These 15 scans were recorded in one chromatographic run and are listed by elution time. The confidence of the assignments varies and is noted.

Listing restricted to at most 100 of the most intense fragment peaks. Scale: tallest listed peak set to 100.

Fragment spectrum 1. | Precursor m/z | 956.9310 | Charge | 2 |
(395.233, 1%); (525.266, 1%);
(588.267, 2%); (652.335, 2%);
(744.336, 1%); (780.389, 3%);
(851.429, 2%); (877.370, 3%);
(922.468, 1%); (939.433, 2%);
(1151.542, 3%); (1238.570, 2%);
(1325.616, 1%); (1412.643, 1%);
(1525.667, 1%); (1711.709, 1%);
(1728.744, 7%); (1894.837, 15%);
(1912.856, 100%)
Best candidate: AISDNSSSN(+0.98)NAAQQEFTK, 75%; else AISDNSSSNN(+0.98)AAQQEFTK, 20%
Observed mass: 1911.847 Da
Fragment ions (top candidate): {"y3": 395.233, "y5": 652.335, "y6": 780.389, "y7": 851.429, "y8": 922.468, "y10": 1151.542, "y11": 1238.570, "y12": 1325.616, "y13": 1412.643, "y16": 1728.744, "b6": 588.267, "b9": 877.370, "y16-17": 1711.709, "precursor": 1912.856}

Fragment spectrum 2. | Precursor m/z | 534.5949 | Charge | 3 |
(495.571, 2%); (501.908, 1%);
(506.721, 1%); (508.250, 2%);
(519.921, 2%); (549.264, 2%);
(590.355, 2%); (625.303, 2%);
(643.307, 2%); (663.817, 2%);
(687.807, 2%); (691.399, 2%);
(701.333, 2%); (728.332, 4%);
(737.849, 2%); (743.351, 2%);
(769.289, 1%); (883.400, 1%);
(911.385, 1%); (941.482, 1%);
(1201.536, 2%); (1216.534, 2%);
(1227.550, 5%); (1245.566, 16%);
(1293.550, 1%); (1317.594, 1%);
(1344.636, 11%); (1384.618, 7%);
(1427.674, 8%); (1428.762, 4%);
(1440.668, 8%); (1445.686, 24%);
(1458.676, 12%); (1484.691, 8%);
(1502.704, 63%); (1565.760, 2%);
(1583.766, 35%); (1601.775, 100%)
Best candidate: VGTVGSDGTVTLSTAAK with a calcium ion in place of two protons (+37.947 Da); the site is not settled, 40%
Observed mass: 1600.763 Da
Fragment ions: {"y6": 590.355, "y7": 691.399, "y13": 1245.566, "y14": 1344.636, "y15": 1445.686, "y16": 1502.704, "b10": 911.385, "b15": 1384.618, "y13-18": 1227.550, "y14-18^2": 663.817, "y15-18": 1427.674, "y16-18": 1484.691, "y16-17^2": 743.351, "precursor": 1601.775}

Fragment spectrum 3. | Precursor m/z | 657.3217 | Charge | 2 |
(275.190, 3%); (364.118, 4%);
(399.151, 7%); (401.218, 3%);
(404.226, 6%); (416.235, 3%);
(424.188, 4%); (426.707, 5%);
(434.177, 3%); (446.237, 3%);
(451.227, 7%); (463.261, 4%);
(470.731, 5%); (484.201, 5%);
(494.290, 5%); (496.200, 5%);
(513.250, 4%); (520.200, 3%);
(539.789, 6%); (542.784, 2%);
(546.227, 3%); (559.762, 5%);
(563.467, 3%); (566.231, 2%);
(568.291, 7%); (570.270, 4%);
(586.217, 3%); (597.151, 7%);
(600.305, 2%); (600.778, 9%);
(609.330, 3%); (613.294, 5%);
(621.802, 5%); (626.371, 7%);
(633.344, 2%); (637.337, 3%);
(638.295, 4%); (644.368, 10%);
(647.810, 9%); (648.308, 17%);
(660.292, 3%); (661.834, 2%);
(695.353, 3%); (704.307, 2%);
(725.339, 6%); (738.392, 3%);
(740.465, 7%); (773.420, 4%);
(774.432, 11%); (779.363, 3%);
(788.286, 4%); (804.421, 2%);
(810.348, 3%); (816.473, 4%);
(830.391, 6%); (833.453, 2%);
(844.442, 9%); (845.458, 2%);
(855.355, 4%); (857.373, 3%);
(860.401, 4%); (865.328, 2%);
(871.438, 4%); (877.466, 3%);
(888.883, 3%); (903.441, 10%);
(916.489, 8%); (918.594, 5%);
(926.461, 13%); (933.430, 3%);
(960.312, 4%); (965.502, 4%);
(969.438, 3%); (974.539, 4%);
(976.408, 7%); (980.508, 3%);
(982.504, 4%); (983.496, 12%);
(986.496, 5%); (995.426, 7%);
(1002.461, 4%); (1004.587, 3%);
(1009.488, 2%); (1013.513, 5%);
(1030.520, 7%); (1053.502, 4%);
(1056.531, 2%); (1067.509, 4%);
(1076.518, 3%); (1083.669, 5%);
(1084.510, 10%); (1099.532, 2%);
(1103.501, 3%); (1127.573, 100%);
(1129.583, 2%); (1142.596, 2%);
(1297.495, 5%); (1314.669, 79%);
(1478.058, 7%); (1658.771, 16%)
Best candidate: DAPDAAEQ(+0.98)IQVR, 50%; else DAPDAAEQIQ(+0.98)VR, 45%
Observed mass: 1312.629 Da
Fragment ions (top candidate): {"y5": 644.368, "y6": 773.420, "y7": 844.442, "y9": 1030.520, "y10": 1127.573, "b4": 399.151, "precursor-18^2": 648.308, "int. PDAAE": 484.201}

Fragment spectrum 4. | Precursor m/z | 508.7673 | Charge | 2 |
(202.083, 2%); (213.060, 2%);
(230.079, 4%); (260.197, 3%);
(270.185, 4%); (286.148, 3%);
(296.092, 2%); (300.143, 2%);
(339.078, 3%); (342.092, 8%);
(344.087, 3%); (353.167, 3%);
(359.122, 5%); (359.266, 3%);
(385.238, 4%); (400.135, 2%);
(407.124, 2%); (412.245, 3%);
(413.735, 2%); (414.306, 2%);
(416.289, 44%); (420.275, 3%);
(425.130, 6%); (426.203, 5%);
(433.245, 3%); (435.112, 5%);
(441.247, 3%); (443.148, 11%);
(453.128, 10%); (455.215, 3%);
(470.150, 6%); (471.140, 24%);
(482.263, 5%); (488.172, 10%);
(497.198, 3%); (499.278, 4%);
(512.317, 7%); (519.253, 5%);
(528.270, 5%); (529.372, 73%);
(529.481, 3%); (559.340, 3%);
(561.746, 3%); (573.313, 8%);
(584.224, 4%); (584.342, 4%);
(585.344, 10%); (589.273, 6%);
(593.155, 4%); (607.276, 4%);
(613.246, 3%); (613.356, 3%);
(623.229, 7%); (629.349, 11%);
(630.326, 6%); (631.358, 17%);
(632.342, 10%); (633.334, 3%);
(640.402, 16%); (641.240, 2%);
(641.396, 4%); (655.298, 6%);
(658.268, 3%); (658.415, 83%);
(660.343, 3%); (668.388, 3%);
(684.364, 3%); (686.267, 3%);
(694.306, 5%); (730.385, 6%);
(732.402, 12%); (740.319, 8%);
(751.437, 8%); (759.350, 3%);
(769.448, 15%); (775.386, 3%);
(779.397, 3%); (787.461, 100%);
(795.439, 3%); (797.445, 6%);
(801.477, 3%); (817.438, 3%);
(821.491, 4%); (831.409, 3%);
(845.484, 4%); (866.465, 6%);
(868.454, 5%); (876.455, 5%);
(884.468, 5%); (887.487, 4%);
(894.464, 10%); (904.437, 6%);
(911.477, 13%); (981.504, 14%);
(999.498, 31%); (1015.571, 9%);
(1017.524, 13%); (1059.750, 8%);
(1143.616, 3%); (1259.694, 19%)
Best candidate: NN(+0.98)EEIGVLK, 85%; else N(+0.98)NEEIGVLK, 15%
Precursor error: +1.4 ppm
Observed mass: 1015.520 Da
Fragment ions (top candidate): {"y2": 260.197, "y3": 359.266, "y4": 416.289, "y5": 529.372, "y6": 658.415, "y7": 787.461, "b2": 230.079, "b3": 359.122, "b4": 488.172, "b6": 658.268, "y6-18": 640.402, "y6-17": 641.396, "y7-18": 769.448, "y8-18": 884.468, "b3-17": 342.092, "b4-18": 470.150, "b4-17": 471.140, "b5-17": 584.224, "b6-17": 641.240, "b7-17": 740.319, "a2": 202.083}

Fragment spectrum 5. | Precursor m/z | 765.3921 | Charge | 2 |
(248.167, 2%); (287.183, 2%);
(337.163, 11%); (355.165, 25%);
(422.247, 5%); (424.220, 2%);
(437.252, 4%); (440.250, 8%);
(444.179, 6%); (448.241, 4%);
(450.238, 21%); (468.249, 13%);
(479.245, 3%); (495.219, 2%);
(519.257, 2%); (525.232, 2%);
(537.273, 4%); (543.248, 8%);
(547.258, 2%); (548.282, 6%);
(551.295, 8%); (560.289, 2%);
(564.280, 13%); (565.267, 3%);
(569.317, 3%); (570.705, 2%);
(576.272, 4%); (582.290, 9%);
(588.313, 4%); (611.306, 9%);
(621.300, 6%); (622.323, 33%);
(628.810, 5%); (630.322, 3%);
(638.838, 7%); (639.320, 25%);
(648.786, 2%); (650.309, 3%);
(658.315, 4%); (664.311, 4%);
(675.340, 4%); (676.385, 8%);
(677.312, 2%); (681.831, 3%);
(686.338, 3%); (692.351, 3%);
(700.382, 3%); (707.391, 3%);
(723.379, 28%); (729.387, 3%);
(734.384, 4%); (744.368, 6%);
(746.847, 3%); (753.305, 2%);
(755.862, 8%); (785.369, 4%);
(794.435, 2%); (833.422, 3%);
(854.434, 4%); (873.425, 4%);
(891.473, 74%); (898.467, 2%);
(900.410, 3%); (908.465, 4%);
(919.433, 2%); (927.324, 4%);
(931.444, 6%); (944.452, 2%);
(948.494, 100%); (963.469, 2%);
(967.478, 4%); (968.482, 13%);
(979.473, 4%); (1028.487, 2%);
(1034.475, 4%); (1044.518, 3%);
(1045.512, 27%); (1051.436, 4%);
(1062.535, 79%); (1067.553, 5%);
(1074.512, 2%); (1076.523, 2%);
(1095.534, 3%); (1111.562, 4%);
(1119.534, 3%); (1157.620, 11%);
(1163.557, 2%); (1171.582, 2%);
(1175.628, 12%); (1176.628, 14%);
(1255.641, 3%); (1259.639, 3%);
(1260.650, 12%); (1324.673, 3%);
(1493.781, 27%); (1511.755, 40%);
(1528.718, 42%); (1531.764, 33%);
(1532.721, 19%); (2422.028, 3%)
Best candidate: N(-17.03)GVTLNGPATANYVR, 70%
Observed mass: 1528.770 Da
Fragment ions: {"y3": 437.252, "y4": 551.295, "y5": 622.323, "y6": 723.379, "y8": 891.473, "y9": 948.494, "y10": 1062.535, "y11": 1175.628, "y11^2": 588.313, "y12^2": 638.838, "b4": 355.165, "b5": 468.249, "b6": 582.290, "b7": 639.320, "b11": 979.473, "y10-18": 1044.518, "y10-17": 1045.512, "y11-18": 1157.620, "y12-17": 1259.639, "y12-17^2": 630.322, "b5-18": 450.238, "b6-18": 564.280, "b6-17": 565.267, "b7-18": 621.300, "a5": 440.250, "y11 iso1": 1176.628}

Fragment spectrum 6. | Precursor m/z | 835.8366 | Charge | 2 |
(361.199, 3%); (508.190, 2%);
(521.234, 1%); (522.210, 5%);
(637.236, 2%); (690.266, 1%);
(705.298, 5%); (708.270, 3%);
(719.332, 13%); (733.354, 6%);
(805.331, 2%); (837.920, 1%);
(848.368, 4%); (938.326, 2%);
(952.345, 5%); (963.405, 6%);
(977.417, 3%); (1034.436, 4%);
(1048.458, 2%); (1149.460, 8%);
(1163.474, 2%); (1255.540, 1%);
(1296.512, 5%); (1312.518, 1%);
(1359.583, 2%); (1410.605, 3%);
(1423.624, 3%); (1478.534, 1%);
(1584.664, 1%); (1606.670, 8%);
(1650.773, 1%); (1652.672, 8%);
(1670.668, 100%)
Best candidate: SC(+71.04)LM(+15.99)DAEDPTC(+57.02)WR, 75%
Observed mass: 1669.659 Da
Fragment ions: {"y2": 361.199, "y3": 521.234, "y5": 719.332, "y7": 963.405, "y8": 1034.436, "y9": 1149.460, "y10": 1296.512, "y11^2": 705.298, "b4": 522.210, "b5": 637.236, "b6": 708.270, "b8": 952.345, "b6-18": 690.266, "b12-18": 1478.534, "precursor": 1670.668}

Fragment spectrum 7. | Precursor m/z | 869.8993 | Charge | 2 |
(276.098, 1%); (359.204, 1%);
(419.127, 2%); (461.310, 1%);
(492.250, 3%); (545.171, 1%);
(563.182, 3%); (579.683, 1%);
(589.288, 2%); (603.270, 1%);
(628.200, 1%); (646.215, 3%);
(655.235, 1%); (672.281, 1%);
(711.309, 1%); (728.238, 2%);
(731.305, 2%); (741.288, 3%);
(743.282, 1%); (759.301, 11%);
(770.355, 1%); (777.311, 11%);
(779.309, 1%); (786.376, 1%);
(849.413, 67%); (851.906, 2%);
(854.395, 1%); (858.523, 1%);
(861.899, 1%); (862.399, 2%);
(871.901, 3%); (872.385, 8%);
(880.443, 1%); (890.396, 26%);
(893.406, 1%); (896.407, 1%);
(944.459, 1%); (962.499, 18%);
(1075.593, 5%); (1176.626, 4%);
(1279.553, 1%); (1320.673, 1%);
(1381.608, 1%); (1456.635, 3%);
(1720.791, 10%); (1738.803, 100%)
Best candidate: C(+57.02)E(+14.02)DGSTIIPYETPSR, 55%; else C(+57.02)ED(+14.02)GSTIIPYETPSR, 35%
Observed mass: 1737.784 Da
Fragment ions (top candidate): {"y3": 359.204, "y5": 589.288, "y7": 849.413, "y8": 962.499, "y9": 1075.593, "y10": 1176.626, "y12": 1320.673, "b3": 419.127, "b5": 563.182, "b7": 777.311, "b8": 890.396, "b11": 1279.553, "b5-18": 545.171, "b6-18": 646.215, "b7-18": 759.301, "b8-18": 872.385, "a2": 276.098, "a8": 862.399, "precursor": 1738.803}

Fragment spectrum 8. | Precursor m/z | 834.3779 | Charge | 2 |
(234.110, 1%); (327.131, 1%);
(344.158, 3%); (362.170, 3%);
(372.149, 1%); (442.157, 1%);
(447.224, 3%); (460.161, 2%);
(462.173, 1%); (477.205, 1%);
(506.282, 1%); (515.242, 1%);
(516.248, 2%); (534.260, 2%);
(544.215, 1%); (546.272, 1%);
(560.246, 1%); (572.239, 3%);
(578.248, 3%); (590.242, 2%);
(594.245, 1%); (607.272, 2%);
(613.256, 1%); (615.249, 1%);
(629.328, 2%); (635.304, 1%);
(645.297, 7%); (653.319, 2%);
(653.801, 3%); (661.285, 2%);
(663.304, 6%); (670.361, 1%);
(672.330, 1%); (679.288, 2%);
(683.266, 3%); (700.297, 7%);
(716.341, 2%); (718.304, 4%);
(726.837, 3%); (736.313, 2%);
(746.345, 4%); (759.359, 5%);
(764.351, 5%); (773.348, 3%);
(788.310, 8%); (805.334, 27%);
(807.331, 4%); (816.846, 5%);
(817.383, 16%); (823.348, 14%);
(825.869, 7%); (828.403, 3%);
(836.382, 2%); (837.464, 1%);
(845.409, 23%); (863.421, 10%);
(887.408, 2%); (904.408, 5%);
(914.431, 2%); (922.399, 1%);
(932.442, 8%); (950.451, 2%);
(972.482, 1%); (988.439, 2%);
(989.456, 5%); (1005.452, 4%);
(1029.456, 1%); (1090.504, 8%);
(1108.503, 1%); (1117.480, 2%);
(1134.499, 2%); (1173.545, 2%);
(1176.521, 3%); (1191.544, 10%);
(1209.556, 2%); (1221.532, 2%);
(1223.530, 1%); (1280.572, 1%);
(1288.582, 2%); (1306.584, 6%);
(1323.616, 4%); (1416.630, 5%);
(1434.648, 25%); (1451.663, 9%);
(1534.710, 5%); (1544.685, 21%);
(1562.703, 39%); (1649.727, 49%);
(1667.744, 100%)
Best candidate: not identified
Observed mass: 1666.741 Da

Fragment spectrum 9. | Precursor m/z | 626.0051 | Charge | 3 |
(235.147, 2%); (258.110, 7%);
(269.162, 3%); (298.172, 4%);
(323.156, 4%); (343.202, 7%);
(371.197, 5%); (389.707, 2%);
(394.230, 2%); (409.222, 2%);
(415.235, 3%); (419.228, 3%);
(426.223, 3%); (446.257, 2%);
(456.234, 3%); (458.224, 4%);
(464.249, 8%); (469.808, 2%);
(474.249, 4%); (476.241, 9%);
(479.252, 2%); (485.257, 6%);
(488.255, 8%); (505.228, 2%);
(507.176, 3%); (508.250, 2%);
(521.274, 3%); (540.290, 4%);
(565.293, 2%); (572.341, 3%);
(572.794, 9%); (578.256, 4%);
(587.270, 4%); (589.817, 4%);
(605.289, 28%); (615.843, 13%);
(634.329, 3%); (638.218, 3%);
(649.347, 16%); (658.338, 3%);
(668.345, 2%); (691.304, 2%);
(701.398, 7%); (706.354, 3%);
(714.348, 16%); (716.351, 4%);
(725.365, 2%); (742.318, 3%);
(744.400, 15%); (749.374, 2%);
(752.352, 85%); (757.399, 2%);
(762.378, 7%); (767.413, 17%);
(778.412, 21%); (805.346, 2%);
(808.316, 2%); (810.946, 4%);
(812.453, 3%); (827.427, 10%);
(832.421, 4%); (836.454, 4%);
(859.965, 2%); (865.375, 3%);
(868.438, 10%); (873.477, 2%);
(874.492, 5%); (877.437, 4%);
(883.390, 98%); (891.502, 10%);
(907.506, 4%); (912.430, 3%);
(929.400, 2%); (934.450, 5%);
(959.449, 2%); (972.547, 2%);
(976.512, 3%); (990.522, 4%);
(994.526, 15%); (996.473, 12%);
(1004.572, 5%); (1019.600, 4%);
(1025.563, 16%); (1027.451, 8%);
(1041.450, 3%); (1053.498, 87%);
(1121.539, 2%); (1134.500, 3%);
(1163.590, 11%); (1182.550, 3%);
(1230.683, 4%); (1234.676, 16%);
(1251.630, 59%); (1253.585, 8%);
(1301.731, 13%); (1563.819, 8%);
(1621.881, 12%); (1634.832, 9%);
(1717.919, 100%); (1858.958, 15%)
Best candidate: GTPGYVAPEILEGKPYGK, 98%
Precursor error: +8.3 ppm
Observed mass: 1874.993 Da
Fragment ions: {"y4": 464.249, "y7": 778.412, "y7^2": 389.707, "y8": 891.502, "y8^2": 446.257, "y9": 1004.572, "y11": 1230.683, "y11^2": 615.843, "y12": 1301.731, "y14": 1563.819, "y15^2": 810.946, "y16": 1717.919, "y8-18": 873.477, "b8-18": 725.365}

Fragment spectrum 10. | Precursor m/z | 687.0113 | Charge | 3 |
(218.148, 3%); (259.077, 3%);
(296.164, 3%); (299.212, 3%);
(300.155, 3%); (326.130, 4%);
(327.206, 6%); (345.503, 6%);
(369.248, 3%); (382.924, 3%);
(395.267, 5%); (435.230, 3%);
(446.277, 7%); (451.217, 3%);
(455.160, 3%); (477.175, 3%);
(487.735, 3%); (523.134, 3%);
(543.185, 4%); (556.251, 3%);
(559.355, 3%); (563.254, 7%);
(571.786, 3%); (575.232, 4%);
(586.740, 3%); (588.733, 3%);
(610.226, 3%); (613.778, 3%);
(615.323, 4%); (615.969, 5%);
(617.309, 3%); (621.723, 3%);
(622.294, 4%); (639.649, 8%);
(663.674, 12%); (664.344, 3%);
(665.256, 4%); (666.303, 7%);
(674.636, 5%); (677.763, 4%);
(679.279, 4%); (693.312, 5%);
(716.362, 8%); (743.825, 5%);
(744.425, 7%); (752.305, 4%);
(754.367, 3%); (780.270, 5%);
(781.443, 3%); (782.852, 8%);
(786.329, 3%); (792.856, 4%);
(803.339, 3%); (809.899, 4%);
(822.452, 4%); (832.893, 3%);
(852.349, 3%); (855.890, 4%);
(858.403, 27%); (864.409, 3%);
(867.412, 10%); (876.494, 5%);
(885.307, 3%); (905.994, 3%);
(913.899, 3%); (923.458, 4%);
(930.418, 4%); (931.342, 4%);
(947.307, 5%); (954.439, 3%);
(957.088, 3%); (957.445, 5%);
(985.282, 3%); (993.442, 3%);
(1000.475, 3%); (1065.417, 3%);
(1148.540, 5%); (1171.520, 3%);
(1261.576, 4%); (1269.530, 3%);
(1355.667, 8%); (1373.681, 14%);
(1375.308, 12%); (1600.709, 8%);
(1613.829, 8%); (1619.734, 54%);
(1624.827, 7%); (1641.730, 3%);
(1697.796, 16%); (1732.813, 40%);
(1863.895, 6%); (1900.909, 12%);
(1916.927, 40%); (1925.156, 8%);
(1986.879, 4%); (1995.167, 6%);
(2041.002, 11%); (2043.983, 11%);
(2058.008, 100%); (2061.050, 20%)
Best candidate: none found
Observed mass: 2058.012 Da

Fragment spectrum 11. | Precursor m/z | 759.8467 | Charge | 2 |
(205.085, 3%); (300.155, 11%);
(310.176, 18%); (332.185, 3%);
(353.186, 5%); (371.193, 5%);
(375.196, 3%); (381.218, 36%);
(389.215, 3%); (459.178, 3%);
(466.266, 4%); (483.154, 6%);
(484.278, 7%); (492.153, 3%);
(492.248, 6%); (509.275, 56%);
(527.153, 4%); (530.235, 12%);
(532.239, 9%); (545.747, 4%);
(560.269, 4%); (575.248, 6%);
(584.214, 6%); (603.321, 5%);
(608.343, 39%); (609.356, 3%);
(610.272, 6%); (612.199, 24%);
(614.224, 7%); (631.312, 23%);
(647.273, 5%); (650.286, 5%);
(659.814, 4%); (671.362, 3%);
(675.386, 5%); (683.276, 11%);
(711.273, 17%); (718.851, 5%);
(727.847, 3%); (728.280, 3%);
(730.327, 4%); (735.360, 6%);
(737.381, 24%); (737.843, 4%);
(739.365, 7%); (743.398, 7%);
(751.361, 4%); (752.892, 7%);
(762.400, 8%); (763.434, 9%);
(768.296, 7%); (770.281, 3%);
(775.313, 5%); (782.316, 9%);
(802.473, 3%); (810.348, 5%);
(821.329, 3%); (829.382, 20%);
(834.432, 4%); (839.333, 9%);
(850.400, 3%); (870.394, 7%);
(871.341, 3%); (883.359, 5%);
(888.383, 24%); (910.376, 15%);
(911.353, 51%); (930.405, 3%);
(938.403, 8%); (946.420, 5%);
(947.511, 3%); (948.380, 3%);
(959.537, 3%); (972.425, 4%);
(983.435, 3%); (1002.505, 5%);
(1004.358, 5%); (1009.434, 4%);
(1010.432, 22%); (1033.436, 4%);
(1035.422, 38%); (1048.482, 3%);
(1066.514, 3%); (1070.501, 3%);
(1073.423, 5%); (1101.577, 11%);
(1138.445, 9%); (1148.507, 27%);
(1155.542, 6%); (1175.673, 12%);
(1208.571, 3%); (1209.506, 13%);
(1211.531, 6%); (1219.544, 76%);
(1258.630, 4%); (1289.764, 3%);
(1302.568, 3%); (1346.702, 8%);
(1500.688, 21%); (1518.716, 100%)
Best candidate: EAVALM(+15.99)C(+47.98)EVQAYK, 90%
Precursor error: +3.1 ppm
Observed mass: 1517.679 Da
Fragment ions: {"y2": 310.176, "y3": 381.218, "y4": 509.275, "y5": 608.343, "y6": 737.381, "y7": 888.383, "y8": 1035.422, "y9": 1148.507, "y10": 1219.544, "y10^2": 610.272, "y11^2": 659.814, "b3": 300.155, "b4": 371.193, "b5": 484.278, "b6": 631.312, "b7": 782.316, "b8": 911.353, "b9": 1010.432, "b11": 1209.506, "y4-17": 492.248, "y7-17": 871.341, "y10-64": 1155.542, "b4-18": 353.186, "b5-18": 466.266, "b9-64": 946.420, "a6": 603.321, "a8": 883.359, "precursor-64^2": 727.847, "int. M(+15.99)C(+47.98)EV": 527.153}

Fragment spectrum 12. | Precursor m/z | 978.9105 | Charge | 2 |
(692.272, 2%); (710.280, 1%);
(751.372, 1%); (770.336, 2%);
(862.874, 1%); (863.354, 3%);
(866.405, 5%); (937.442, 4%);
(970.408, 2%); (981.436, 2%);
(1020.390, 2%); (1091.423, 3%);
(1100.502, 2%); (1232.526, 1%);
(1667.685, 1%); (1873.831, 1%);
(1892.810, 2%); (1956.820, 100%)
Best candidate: MTGEGSFM(+15.99)YAN(+0.98)GDIFSGR, 90%
Precursor error: +1.8 ppm
Observed mass: 1955.806 Da
Fragment ions: {"y7": 751.372, "y8": 866.405, "y9": 937.442, "y10": 1100.502, "y15": 1667.685, "y16^2": 862.874, "b7": 710.280, "b9": 1020.390, "b10": 1091.423, "b7-18": 692.272, "precursor-17^2": 970.408, "precursor": 1956.820}

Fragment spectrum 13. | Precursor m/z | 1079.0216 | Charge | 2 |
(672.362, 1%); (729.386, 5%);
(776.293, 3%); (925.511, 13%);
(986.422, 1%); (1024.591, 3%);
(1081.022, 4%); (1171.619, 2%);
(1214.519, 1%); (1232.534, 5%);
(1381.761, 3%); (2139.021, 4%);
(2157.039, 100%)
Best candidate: EC(+57.02)VDTGNPIM(+15.99)VPVGPETLGR, 90%
Precursor error: +2.1 ppm
Observed mass: 2156.029 Da
Fragment ions: {"y6": 672.362, "y7": 729.386, "y9": 925.511, "y10": 1024.591, "y11": 1171.619, "y13": 1381.761, "b7": 776.293, "b9": 986.422, "b11": 1232.534, "b11-18": 1214.519, "precursor": 2157.039}

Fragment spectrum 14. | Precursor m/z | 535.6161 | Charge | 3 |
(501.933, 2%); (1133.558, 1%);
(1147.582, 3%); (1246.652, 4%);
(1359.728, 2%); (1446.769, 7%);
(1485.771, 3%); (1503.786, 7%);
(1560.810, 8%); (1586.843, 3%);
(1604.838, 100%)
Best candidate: TGSIVSVPVGPEVLGR with a calcium ion in place of two protons (+37.947 Da) (unlocalised), 40%
Observed mass: 1603.826 Da
Fragment ions: {"y11": 1147.582, "y12": 1246.652, "y13": 1359.728, "y14": 1446.769, "y15": 1503.786, "y15^3": 501.933, "y15-18": 1485.771, "precursor": 1604.838}

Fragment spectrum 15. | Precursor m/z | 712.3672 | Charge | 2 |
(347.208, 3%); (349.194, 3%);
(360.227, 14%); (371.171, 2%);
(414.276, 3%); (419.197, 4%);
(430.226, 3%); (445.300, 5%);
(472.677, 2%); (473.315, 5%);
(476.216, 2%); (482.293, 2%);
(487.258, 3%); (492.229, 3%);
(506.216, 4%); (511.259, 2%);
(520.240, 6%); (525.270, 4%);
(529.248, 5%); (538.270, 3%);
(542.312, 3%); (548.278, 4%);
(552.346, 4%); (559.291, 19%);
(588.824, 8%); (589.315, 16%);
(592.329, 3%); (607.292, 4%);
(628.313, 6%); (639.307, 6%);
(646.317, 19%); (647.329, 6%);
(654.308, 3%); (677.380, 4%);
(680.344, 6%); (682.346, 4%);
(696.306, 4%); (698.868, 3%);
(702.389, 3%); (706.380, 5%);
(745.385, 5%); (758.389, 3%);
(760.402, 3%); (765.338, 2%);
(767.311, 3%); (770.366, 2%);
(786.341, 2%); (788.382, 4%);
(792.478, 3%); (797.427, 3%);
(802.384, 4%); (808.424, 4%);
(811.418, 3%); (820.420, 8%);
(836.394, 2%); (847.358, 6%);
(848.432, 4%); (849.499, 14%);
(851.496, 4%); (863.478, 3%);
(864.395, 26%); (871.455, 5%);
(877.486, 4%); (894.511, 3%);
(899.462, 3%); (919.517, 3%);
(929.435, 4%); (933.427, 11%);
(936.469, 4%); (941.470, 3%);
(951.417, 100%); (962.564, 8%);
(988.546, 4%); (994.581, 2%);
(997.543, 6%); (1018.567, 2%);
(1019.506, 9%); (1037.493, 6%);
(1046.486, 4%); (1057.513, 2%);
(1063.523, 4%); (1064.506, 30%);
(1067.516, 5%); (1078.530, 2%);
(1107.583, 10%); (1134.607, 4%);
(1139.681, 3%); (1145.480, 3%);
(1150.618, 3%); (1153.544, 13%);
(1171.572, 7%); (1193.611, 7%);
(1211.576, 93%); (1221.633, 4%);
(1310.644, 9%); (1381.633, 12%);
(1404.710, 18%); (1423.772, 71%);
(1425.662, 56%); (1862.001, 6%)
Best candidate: IVFLSW(+31.99)SPDTAR, 90%
Precursor error: +3.9 ppm
Observed mass: 1422.720 Da
Fragment ions: {"y3": 347.208, "y5": 559.291, "y6": 646.317, "y7": 864.395, "y8": 951.417, "y8^2": 476.216, "y9": 1064.506, "y10": 1211.576, "y11": 1310.644, "b3": 360.227, "b4": 473.315, "y6-18": 628.313, "y7-17": 847.358, "y8-18": 933.427, "y9-18": 1046.486, "b6-18": 760.402, "int. LSW(+31.99)": 419.197}

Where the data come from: The sample analysed here came from Phytophthora nicotianae. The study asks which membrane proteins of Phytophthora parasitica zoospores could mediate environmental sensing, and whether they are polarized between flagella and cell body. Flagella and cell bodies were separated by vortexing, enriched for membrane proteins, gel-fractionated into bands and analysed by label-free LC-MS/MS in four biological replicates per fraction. Flagella and cell bodies separated, membrane proteins enriched (Mem-PER kit), SDS-PAGE gel bands trypsin-digested, C18 desalted; nanoElute C18 Aurora column, timsTOF Pro, positive DDA-PASEF, PEAKS label-free quantification. Experimental condition: material: zoospore flagella membrane fraction; time: zoospore stage; medium: V8 liquid medium, then 2% water agar for 7 days, zoospores released in water; extract: membrane-enriched (Mem-PER), SDS-PAGE gel band in-gel tryptic digest. Proteins were cut into peptides with trypsin. Instrument of acquisition: timsTOF Pro.